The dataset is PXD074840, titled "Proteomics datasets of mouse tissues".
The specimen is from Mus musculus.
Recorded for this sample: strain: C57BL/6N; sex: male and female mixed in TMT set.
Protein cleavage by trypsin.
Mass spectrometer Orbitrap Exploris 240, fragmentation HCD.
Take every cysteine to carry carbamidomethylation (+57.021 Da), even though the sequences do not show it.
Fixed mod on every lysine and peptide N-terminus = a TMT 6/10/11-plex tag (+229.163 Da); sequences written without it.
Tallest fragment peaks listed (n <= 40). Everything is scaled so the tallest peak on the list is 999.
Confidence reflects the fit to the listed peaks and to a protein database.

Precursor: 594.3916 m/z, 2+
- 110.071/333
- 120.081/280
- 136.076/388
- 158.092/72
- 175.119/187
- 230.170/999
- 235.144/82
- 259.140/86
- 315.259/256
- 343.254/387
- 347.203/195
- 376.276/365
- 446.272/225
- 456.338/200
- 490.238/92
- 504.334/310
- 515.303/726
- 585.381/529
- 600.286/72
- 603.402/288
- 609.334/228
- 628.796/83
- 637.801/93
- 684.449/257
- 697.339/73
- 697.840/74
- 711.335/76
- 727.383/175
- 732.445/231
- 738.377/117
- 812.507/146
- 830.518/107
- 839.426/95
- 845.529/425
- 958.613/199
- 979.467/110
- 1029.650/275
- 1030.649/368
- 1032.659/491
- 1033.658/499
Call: LLEVAGK
Estimated probability: 55%
Could also be: LELVAGK [20%]
Precursor neutral mass: 1186.769 Da
Peaks accounted for (best match):
- 110.071/333 (?)
- 120.081/280 (?)
- 136.076/388 (?)
- 158.092/72 (?)
- 175.119/187 (?)
- 230.170/999 (tag ion)
- 235.144/82 (?)
- 259.140/86 (?)
- 315.259/256 (a1)
- 343.254/387 (b1)
- 347.203/195 (?)
- 376.276/365 (y1)
- 446.272/225 (?)
- 456.338/200 (b2)
- 490.238/92 (?)
- 504.334/310 (y3)
- 515.303/726 (?)
- 585.381/529 (b3)
- 600.286/72 (?)
- 603.402/288 (y4)
- 609.334/228 (?)
- 628.796/83 (?)
- 637.801/93 (?)
- 684.449/257 (b4)
- 697.339/73 (?)
- 697.840/74 (?)
- 711.335/76 (?)
- 727.383/175 (?)
- 732.445/231 (y5)
- 738.377/117 (?)
- 812.507/146 (b6)
- 830.518/107 (?)
- 839.426/95 (?)
- 845.529/425 (y6)
- 958.613/199 (?)
- 979.467/110 (?)
- 1029.650/275 (?)
- 1030.649/368 (?)
- 1032.659/491 (?)
- 1033.658/499 (?)
Apparently also in the isolation window: VADPDHDHTGFLTEYVATR (4+), giving 175.119 (y1); 347.203 (y3); 446.272 (y4); 515.303 (b3); 609.334 (y5); 727.383 (b5); 738.377 (y6); 839.426 (y7); 979.467 (b7)